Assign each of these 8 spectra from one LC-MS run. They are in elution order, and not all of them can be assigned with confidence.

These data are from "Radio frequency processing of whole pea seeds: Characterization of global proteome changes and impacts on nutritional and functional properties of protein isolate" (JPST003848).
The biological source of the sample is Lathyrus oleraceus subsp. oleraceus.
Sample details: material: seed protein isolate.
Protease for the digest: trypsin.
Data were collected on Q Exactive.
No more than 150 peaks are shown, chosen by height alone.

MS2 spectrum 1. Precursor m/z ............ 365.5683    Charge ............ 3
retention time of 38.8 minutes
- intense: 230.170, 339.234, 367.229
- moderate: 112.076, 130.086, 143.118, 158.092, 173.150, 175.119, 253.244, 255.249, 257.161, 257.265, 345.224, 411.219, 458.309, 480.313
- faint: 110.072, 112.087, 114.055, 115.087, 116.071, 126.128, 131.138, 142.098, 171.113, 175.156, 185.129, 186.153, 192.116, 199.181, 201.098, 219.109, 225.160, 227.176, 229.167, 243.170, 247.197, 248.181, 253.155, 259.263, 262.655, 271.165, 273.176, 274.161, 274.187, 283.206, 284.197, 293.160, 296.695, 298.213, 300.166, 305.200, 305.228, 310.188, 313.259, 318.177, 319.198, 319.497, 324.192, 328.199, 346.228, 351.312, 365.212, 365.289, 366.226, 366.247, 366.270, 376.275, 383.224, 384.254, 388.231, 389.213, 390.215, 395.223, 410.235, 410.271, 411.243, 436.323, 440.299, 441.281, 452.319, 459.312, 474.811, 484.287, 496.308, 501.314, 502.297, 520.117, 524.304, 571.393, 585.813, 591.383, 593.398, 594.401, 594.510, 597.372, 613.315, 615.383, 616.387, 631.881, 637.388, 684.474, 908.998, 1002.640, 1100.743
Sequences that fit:
1) (tmt)-HLLDLVR (confidence 55%)
Labelled peaks: 175.12 y1 +R, 274.19 y2 +V, 502.30 y4 +DL, 615.38 y5 +L, 367.23 b1 +(tmt)-H, 480.31 b2 +L, 593.40 b3 +L, 158.09 y1-NH3, 257.16 y2-NH3, 484.29 y4-H2O, 597.37 y5-H2O, 339.23 a1, 452.32 a2, 199.18 internal LL-CO, 227.18 internal LL, 110.07 imm H, 112.09 imm R-NH3, 230.17 whole tag, 126.13 reporter, 131.14 reporter, 594.40 b3 13C, 616.39 y5 13C

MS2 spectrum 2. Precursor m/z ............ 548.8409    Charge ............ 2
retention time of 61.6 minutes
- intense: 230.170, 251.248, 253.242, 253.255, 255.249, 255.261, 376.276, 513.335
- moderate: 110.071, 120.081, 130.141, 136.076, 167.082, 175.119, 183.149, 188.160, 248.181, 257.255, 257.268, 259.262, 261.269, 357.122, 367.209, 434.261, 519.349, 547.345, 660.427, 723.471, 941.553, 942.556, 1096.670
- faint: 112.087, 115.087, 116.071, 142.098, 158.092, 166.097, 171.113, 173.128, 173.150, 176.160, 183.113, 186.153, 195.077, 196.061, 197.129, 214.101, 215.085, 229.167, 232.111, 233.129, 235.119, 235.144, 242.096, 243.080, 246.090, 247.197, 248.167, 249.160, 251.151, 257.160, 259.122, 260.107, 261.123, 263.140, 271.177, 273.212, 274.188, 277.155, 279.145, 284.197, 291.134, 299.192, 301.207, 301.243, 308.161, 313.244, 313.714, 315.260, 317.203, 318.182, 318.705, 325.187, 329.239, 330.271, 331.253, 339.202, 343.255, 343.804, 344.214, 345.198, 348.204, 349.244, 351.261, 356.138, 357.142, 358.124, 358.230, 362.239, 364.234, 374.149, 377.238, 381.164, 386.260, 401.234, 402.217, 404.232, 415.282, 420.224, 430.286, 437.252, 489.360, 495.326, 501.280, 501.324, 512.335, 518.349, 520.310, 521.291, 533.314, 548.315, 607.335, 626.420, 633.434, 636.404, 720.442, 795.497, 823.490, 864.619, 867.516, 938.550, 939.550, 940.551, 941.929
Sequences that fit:
1) (tmt)-FGLLYVR (confidence 45%)
Labelled peaks: 175.12 y1 +R, 274.19 y2 +V, 437.25 y3 +Y, 720.44 y6 +GLL, 377.24 b1 +(tmt)-F, 434.26 b2 +G, 660.43 b4 +LL, 823.49 b5 +Y, 158.09 y1-NH3, 257.16 y2-NH3, 420.22 y3-NH3, 533.31 y4-NH3, 349.24 a1, 519.35 a3, 795.50 a5, 1096.67 precursor, 112.09 imm R-NH3, 120.08 imm F, 136.08 imm Y, 230.17 whole tag, 130.14 reporter

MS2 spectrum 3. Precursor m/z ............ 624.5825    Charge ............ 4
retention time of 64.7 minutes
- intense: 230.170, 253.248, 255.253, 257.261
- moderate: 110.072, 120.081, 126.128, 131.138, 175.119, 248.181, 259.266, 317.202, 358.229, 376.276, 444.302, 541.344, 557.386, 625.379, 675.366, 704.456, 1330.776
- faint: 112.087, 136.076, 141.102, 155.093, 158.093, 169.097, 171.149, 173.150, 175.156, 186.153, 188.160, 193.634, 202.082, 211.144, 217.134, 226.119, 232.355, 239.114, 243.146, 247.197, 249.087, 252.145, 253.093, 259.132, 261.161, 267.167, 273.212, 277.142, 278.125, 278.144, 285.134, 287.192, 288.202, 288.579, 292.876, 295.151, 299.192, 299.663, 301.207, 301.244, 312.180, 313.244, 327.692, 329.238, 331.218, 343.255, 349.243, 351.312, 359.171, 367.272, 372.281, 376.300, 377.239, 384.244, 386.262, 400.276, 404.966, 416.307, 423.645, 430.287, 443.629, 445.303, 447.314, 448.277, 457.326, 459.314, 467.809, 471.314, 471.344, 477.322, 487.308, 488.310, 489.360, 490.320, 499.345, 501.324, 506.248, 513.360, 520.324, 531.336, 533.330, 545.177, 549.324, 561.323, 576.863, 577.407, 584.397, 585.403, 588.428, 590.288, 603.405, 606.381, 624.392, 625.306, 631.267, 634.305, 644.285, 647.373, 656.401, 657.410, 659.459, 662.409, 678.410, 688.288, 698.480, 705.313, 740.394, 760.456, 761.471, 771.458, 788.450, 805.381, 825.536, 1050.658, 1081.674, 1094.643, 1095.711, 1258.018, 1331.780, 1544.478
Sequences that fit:
1) [+229.1629]-QLLLQHRPDC[+45.9877]IVVDMFHR (confidence 90%)
Labelled peaks: 175.12 y1 +R, 312.18 y2 +H, 590.29 y4 +MF, 705.31 y5 +D, 358.23 b1 +[+229.1629]-Q, 471.31 b2 +L, 584.40 b3 +L, 825.54 b5 +LQ, 1330.78 b9, 740.39 b10²⁺ +C[+45.9877], 158.09 y1-NH3, 295.15 y2-NH3, 688.29 y5-NH3, 110.07 imm H, 112.09 imm R-NH3, 120.08 imm F, 230.17 whole tag, 126.13 reporter, 131.14 reporter, 585.40 b3 13C, 1331.78 b9 13C

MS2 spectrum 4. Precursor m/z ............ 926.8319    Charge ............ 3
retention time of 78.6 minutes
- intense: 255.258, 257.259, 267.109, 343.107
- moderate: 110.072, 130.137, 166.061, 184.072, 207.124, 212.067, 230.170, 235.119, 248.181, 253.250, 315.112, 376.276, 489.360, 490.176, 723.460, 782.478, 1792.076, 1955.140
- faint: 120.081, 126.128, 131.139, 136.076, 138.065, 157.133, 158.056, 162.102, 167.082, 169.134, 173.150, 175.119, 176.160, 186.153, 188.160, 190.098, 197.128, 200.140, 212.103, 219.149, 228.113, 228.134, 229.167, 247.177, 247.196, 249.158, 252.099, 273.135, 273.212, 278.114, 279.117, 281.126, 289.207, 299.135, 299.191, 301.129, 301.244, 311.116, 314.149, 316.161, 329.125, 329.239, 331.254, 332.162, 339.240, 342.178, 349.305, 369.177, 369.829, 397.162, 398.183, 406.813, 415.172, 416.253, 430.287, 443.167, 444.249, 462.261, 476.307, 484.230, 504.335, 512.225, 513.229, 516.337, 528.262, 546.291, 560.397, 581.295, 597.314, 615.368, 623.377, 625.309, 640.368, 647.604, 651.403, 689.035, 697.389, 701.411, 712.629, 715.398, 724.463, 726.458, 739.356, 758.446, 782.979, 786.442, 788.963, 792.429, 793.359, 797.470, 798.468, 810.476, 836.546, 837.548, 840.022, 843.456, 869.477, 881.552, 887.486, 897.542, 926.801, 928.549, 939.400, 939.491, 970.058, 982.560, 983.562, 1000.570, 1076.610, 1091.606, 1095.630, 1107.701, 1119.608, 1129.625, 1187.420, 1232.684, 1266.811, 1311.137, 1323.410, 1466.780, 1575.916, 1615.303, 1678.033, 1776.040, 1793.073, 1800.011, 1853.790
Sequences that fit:
1) (tmt)-VFFYTLPISQSHPSFFFQK(tmt) (confidence 90%)
Mods: a TMT 6/10/11-plex tag on the N-terminus and a TMT 6/10/11-plex tag on K19; Chemical formula: C132[13C]8H198N26[15N]2O31; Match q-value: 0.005; Source protein: Uncharacterized protein (KIW84_036125, A0A9D4Y3T4)
Labelled peaks: 376.28 y1 +K(tmt), 504.34 y2 +Q, 651.40 y3 +F, 798.47 y4 +F, 1129.63 y7 +PSF, 329.24 b1 +(tmt)-V, 476.31 b2 +F, 623.38 b3 +F, 786.44 b4 +Y, 887.49 b5 +T, 1000.57 b6 +L, 869.48 b5-H2O, 982.56 b6-H2O, 301.24 a1, 758.45 a4, 110.07 imm H, 120.08 imm F, 136.08 imm Y, 230.17 whole tag, 126.13 reporter, 130.14 reporter, 131.14 reporter, 983.56 b6-H2O 13C

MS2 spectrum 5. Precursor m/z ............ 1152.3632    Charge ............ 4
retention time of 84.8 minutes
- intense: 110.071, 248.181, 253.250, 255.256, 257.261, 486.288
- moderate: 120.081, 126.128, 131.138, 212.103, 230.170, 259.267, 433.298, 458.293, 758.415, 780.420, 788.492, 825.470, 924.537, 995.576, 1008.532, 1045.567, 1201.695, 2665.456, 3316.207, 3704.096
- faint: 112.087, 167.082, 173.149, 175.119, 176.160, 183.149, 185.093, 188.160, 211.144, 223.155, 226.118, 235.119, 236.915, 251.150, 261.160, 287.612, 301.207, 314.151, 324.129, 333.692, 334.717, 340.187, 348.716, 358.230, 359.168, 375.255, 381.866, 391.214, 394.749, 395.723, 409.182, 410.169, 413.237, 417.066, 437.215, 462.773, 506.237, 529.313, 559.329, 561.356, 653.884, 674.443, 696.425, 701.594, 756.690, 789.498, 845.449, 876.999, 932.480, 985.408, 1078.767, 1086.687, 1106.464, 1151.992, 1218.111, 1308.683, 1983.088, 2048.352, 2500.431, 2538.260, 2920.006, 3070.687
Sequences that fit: no confident match

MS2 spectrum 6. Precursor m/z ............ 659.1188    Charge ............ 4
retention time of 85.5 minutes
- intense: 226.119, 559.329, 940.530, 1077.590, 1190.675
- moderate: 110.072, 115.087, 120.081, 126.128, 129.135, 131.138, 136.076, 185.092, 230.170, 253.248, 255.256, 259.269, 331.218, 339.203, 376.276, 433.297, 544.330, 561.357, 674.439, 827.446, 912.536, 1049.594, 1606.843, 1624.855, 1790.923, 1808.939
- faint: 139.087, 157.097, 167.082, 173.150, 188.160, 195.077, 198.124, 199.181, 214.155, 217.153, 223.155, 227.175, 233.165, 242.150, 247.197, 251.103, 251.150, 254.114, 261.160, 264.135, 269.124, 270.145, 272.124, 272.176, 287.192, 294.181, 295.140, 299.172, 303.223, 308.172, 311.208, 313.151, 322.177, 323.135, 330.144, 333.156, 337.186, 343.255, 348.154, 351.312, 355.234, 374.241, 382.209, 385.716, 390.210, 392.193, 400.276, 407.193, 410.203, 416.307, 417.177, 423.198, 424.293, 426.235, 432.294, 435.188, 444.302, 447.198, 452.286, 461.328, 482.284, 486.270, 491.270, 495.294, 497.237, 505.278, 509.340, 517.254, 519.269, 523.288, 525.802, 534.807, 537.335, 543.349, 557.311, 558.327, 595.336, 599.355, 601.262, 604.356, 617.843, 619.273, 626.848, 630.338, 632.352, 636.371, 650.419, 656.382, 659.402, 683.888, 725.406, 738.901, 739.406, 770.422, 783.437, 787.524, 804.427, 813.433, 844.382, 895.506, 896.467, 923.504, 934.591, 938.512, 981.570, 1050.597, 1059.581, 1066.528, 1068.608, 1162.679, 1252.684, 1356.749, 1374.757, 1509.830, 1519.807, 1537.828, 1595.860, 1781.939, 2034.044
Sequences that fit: no reliable match

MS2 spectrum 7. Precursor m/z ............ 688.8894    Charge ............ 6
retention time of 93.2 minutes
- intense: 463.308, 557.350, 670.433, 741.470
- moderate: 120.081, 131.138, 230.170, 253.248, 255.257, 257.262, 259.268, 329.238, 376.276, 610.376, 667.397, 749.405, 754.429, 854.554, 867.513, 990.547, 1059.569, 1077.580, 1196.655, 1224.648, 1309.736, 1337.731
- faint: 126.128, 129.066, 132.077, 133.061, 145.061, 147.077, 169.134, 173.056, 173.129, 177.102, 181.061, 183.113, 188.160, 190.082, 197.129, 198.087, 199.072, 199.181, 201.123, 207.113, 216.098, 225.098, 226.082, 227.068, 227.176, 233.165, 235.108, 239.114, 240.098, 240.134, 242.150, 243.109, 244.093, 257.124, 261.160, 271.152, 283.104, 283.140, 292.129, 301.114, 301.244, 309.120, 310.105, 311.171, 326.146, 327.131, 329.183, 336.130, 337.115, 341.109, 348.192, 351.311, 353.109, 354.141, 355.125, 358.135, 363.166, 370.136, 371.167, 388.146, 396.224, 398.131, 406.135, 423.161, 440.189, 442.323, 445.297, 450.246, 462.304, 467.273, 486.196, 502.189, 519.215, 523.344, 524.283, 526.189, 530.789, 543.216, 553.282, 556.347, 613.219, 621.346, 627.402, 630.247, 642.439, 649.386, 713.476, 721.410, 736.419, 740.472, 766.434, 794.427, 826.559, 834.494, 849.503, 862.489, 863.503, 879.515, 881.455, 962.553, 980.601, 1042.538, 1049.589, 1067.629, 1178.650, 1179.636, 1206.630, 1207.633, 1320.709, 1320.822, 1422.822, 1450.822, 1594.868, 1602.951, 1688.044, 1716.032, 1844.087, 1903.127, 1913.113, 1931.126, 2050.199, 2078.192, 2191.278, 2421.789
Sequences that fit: no confident match

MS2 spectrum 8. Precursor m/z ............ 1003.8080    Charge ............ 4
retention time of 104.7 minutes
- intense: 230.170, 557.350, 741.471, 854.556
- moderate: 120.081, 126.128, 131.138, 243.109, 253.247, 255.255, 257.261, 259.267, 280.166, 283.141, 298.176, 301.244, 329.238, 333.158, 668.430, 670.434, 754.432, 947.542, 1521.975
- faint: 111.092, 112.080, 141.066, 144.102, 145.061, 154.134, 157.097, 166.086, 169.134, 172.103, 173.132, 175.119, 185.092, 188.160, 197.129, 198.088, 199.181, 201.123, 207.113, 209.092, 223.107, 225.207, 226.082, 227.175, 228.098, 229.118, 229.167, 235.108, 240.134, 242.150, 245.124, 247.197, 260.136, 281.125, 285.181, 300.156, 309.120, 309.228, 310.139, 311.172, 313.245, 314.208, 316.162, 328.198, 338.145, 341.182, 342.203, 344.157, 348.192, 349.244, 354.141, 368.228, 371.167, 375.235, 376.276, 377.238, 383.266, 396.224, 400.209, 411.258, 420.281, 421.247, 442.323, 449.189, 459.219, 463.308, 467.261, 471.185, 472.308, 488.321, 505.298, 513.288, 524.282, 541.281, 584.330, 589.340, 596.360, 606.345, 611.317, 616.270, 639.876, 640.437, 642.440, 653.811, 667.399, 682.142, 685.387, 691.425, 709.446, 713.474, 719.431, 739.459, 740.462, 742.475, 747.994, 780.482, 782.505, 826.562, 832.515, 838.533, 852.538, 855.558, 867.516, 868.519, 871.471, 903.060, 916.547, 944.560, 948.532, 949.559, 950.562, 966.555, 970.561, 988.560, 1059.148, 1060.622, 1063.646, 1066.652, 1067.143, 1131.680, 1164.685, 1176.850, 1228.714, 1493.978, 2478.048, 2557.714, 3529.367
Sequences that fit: not identified